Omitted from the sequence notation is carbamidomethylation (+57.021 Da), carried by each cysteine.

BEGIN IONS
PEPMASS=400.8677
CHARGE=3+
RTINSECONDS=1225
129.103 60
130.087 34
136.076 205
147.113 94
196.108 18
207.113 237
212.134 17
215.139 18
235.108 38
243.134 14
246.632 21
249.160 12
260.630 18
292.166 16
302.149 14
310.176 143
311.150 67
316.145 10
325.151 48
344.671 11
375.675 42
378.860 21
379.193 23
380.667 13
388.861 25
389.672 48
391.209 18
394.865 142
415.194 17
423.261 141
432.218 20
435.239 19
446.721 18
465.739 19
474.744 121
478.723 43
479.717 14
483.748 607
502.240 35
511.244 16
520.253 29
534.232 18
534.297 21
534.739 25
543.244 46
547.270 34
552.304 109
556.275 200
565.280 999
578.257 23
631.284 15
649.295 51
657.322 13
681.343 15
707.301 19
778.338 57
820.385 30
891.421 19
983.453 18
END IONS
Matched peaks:
| m/z | ion |
|---|---|
| 147.113 | y1 |
| 310.176 | y2 |
| 423.261 | y3 |
| 212.134 | y3++ |
| 552.304 | y4 |
| 681.343 | y5 |
| 483.748 | y7++ |
| 565.280 | y8++ |
| 235.108 | b2 |
| 391.209 | b3 |
| 196.108 | b3++ |
| 520.253 | b4 |
| 260.630 | b4++ |
| 649.295 | b5 |
| 325.151 | b5++ |
| 778.338 | b6 |
| 389.672 | b6++ |
| 891.421 | b7 |
| 129.103 | y1-H2O |
| 130.087 | y1-NH3 |
| 292.166 | y2-H2O |
| 534.297 | y4-H2O |
| 474.744 | y7-H2O++ |
| 556.275 | y8-H2O++ |
| 502.240 | b4-H2O |
| 631.284 | b5-H2O |
| 316.145 | b5-H2O++ |
| 380.667 | b6-H2O++ |
| 207.113 | a2 |
| 394.865 | precursor-H2O+++ |
| 215.139 | EL-CO internal |
| 243.134 | EL internal |
| 415.194 | REE internal |
| 578.257 | YREE internal |
| 136.076 | immonium Y |
Rank 1: AYREEELYK (secure, 99%)
Backbone bonds with an ion: 8 of 8; Order not fixed by the main ion series: none

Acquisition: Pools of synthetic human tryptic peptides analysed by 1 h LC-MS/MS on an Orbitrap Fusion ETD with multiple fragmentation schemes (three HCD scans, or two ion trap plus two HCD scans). Recorded for this sample: run type: standard. Peptide fragmentation: HCD. Sample: chemically synthesised peptides.